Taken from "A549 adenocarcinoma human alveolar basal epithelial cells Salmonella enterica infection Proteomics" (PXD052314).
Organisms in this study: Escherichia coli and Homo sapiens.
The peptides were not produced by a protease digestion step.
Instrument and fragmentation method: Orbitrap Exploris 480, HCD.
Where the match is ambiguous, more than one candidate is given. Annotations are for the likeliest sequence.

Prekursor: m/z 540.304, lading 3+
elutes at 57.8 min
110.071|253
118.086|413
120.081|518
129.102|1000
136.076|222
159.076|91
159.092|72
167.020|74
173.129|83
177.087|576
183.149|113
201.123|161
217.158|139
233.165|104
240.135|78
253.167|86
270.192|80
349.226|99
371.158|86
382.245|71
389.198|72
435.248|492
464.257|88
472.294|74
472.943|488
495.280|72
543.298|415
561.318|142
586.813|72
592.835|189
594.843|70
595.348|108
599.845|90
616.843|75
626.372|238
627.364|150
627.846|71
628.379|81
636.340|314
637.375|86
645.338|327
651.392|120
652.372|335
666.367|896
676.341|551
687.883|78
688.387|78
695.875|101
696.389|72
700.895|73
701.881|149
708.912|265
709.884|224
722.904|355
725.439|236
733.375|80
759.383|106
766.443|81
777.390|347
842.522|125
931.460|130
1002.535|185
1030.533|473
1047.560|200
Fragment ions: 118.086 y1 +V | 217.158 y2 +V | 842.522 y8 | 270.192 b2 +LR | 561.318 b4 +YQ | 676.341 b5 +D | 777.390 b6 +T | 389.198 b6++ | 931.460 b8 +PG | 1030.533 b9 +V | 645.338 b11++ +KM | 701.881 b12++ +I | 253.167 b2-NH3 | 543.298 b4-H2O | 759.383 b6-H2O | 636.340 b11-H2O++ | 1002.535 a9 | 371.158 internal DTPG | 382.245 internal PGVK | 472.294 internal VKMI | 626.372 internal PGVKMI | 136.076 imm Y
Interpretation: LRYQDTPGVKMIVV
Estimated probability: 0.99
Competing matches: -
Calculated monoisotopic mass: 1617.8912 Da
Share of listed intensity explained: 36%
Backbone bonds with an ion: 9 of 13
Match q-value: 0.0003
Protein: ATP-citrate synthase (ACLY, P53396)
Protein positions: 702-715
Taxon: Homo sapiens
Precursor neutral mass: 1617.890 Da